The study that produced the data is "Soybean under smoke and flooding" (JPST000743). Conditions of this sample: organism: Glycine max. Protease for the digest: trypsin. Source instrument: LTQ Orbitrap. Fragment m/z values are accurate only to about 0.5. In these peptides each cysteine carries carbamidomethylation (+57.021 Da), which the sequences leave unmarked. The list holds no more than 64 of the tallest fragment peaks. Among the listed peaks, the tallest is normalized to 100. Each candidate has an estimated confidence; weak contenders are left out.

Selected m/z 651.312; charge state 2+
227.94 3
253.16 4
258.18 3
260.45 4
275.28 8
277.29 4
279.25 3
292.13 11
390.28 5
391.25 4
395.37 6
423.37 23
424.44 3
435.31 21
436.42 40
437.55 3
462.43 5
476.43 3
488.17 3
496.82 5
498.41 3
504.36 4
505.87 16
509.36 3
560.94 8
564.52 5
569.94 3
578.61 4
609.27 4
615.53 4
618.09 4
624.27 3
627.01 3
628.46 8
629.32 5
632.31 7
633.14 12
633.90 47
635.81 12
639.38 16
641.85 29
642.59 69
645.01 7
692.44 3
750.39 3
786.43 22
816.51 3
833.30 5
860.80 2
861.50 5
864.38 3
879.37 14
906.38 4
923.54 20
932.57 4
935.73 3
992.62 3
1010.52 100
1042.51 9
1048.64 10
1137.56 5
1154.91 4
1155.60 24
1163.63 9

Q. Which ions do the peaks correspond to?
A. 423.37 is y3, 639.38 is y5, 786.43 is y6, 923.54 is y7, 462.43 is y7^2, 1010.52 is y8, 505.87 is y8^2, 292.13 is b2, 750.39 is b6, 879.37 is b7, 1042.51 is b8, 1155.60 is b9, 906.38 is y7-NH3, 992.62 is y8-H2O, 560.94 is y9-H2O^2, 275.28 is b2-NH3, 1137.56 is b9-H2O, 488.17 is a4, 642.59 is precursor-H2O^2, 424.44 is y3 isotope

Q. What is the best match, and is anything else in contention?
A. YQSHFSEYIK (prob. 0.99)

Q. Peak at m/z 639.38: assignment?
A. At m/z 639.38: y5, corresponding to the last 5 residues (SEYIK), charge 1+.